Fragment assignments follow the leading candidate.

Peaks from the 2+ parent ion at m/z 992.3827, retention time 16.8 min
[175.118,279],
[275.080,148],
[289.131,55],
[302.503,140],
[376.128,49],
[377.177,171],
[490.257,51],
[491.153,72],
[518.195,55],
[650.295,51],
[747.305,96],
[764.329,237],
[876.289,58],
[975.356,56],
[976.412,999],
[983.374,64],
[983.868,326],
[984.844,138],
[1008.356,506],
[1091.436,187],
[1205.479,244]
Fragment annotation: 175.118: y(1), 377.177: y(3), 490.257: y(4), 650.295: y(5), 764.329: y(6), 976.412: y(8), 1091.436: y(9), 1205.479: y(10), 747.305: y(12)(2+), 275.080: b(2), 376.128: b(3), 491.153: b(4), 1008.356: b(8), 876.289: b(7)-NH3, 983.374: parent-H2O(2+), 983.868: parent-NH3(2+), 289.131: int. C[+57.0215]K
Potential peptides:
1) C[+57.0215]NTDC[+57.0215]KNDPDNC[+57.0215]ISDR (almost certain)
Bonds covered: 11 of 15 | Source protein: Alpha-galactosidase (100117222, A0A7M7LJT6) | Taxon: Nasonia vitripennis | Order taken from the database: C1-N2, C5-K6, P9-D10, S14-D15

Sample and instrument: The sample comes from Nasonia vitripennis. Proteins were subjected to digestion with trypsin. The measurements were made on Q Exactive HF.